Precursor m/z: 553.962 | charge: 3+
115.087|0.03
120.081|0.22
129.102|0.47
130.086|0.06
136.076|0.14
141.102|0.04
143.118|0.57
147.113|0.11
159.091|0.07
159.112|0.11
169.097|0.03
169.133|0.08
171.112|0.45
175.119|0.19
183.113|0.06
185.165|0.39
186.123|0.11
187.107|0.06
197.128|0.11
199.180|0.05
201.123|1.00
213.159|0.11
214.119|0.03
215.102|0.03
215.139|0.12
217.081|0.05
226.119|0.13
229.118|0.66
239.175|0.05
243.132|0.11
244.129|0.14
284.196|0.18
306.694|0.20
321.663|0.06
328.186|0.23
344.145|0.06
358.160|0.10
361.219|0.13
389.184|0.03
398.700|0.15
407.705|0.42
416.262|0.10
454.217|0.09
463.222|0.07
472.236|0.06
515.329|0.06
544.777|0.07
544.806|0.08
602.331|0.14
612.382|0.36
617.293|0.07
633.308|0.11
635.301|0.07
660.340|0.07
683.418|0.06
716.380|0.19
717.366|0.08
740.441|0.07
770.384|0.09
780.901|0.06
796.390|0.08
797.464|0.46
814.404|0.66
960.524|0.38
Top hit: VELDDKYGGAPVQIR [99%]
Modified residues: none | Matched intensity: 41% | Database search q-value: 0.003 | Source protein: HP domain-containing protein (TRIADDRAFT_54421, B3RRZ6) | Position in protein: 481-495 | Observed mass: 1658.864 Da | Order not fixed by the main ion series: L3-D4, D5-K6, Q13-I14
Fragment ions:
136.076	imm Y
175.119	y1
201.123	a2
226.119	int GAP
229.118	b2
306.694	y5^2+
344.145	int LDD
358.160	int ELD
416.262	y3
472.236	int LDDK
515.329	y4
602.331	y11^2+
612.382	y5
683.418	y6
716.380	y13^2+
740.441	y7
780.901	y14^2+
797.464	y8
960.524	y9

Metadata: The sample comes from Trichoplax sp. H2. Experimental condition: material: whole animals. The proteins underwent trypsin digestion. Mass spectrometer Q Exactive, fragmentation HCD.